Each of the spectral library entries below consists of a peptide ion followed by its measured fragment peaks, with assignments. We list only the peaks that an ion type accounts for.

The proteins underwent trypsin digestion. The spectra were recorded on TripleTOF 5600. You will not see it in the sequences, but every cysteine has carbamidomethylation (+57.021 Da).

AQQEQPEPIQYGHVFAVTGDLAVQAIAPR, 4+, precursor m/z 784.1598
175.120, 10 = y1; 200.104, 15 = b2; 201.124, 8 = internal-VT; 255.145, 12 = y2-NH3; 272.174, 34 = y2; 326.181, 8 = y3-NH3
343.208, 76 = y3; 386.166, 17 = internal-QQE; 456.293, 60 = y4; 457.212, 23 = b4; 527.331, 62 = y5; 585.264, 28 = b5
655.386, 100 = y6; 754.458, 55 = y7; 811.361, 8 = b7; 825.498, 25 = y8; 1098.528, 24 = b20++; 1110.625, 7 = y11
1922.936, 27 = b17; 2380.158, 11 = b22; 2791.425, 14 = b26
Conf.: 99%